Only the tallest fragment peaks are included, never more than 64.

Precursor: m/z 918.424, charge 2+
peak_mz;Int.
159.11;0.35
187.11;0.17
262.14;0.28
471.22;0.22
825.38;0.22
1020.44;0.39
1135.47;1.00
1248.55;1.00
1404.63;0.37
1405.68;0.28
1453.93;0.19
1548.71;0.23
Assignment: SVTGSGVIDGNGQESWDK (probable, 90%)
Theoretical neutral mass: 1834.8333 Da | Source protein: Probable endo-xylogalacturonan hydrolase A (xghA, Q2UBD8) | Taxon: Aspergillus oryzae
Marked peaks:
262.14	y2 +DK
1020.44	y9
1135.47	y10 +D
1248.55	y11 +I
1404.63	y13 +GV
1548.71	y15 +GS
825.38	y16++ +T
187.11	b2 +SV
471.22	b6-H2O
159.11	a2

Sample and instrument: The study's record names Lathyrus oleraceus and Aspergillus oryzae RIB40. Recorded for this sample: material: aqueous extract of colonized pea; time: 7 days; medium: whole yellow pea (solid-state fermentation). Digestion: trypsin. Tandem mass spectra were obtained on Orbitrap Exploris 480.